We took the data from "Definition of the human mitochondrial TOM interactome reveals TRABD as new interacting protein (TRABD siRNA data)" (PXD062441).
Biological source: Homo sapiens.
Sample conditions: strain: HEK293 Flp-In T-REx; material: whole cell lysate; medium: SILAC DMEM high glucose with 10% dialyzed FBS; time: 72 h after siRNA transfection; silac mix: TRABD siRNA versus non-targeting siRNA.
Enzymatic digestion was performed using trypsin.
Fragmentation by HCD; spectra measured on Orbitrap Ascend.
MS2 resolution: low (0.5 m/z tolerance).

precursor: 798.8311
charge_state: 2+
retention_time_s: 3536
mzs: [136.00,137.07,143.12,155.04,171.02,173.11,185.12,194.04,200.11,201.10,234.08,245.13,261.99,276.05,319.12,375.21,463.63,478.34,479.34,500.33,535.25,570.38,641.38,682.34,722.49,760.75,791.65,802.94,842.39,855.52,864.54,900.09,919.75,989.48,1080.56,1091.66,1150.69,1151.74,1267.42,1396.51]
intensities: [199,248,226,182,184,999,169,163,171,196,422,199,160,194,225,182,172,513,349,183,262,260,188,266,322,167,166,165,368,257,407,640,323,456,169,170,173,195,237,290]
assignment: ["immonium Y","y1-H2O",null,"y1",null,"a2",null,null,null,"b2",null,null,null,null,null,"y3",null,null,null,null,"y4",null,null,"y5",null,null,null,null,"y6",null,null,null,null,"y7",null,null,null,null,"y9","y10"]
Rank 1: TVEDYFC[+57.0215]FC[+57.0215]YGK[+8.0142]
Estimated probability: 0.99
Modified residues: carbamidomethylation on C7, carbamidomethylation on C9 and a heavy SILAC label on K12 | Formula: C66[13C]6H97N13[15N]2O22S2 | Precursor error: -2.5 ppm | Share of listed intensity explained: 36% | Backbone bonds with an ion: 8 of 11 | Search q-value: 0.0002 | Neutral mass: 1595.648 Da